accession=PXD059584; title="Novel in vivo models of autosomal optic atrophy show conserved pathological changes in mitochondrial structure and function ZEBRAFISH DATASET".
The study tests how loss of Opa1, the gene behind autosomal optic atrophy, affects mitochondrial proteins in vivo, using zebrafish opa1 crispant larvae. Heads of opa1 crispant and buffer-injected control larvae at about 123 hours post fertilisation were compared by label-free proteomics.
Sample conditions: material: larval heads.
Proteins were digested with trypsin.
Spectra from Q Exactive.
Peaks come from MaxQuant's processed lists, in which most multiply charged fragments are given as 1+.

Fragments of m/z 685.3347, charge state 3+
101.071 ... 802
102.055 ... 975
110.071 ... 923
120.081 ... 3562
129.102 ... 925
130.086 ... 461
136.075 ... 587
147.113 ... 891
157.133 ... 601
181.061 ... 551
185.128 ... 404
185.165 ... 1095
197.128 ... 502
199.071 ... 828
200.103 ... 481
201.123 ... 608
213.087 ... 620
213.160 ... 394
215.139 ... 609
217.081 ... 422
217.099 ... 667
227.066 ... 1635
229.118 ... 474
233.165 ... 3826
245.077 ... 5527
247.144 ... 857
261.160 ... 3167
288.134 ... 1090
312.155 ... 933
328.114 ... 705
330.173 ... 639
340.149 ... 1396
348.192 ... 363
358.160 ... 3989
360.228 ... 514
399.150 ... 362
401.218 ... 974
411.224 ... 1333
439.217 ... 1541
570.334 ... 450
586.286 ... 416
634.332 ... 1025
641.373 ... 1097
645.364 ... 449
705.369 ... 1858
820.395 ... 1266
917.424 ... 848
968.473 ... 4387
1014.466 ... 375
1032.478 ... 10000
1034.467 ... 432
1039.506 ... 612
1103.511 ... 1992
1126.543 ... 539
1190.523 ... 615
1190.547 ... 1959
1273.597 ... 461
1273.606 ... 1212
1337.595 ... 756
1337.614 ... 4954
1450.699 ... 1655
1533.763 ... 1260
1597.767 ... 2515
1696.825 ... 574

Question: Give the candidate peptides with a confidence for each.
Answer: EDLVFIFSAPDDAPM(+15.99)RSK - 99%

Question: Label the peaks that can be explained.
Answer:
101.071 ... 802 [?]
102.055 ... 975 [a1]
110.071 ... 923 [?]
120.081 ... 3562 [Imm-F]
129.102 ... 925 [y1-18]
130.086 ... 461 [y1-17]
136.075 ... 587 [?]
147.113 ... 891 [y1]
157.133 ... 601 [?]
181.061 ... 551 [?]
185.128 ... 404 [?]
185.165 ... 1095 [internal LV-28]
197.128 ... 502 [?]
199.071 ... 828 [?]
200.103 ... 481 [?]
201.123 ... 608 [internal DL-28]
213.087 ... 620 [internal PD]
213.160 ... 394 [internal LV]
215.139 ... 609 [?]
217.081 ... 422 [a2]
217.099 ... 667 [?]
227.066 ... 1635 [b2-18]
229.118 ... 474 [internal DL]
233.165 ... 3826 [internal FI-28]
245.077 ... 5527 [b2]
247.144 ... 857 [internal VF]
261.160 ... 3167 [internal FI]
288.134 ... 1090 [?]
312.155 ... 933 [?]
328.114 ... 705 [internal PDD]
330.173 ... 639 [?]
340.149 ... 1396 [b3-18]
348.192 ... 363 [internal IFS]
358.160 ... 3989 [b3]
360.228 ... 514 [internal LVF]
399.150 ... 362 [internal APDD]
401.218 ... 974 [?]
411.224 ... 1333 [?]
439.217 ... 1541 [b4-18]
570.334 ... 450 [y5-64]
586.286 ... 416 [b5-18]
634.332 ... 1025 [y5]
641.373 ... 1097 [y6-64]
645.364 ... 449 [?]
705.369 ... 1858 [y6]
820.395 ... 1266 [y7]
917.424 ... 848 [?]
968.473 ... 4387 [y9-64]
1014.466 ... 375 [y9-18]
1032.478 ... 10000 [y9]
1034.467 ... 432 [?]
1039.506 ... 612 [?]
1103.511 ... 1992 [y10]
1126.543 ... 539 [y11-64]
1190.523 ... 615 [?]
1190.547 ... 1959 [y11]
1273.597 ... 461 [?]
1273.606 ... 1212 [?]
1337.595 ... 756 [?]
1337.614 ... 4954 [y12]
1450.699 ... 1655 [y13]
1533.763 ... 1260 [y14-64]
1597.767 ... 2515 [y14]
1696.825 ... 574 [y15]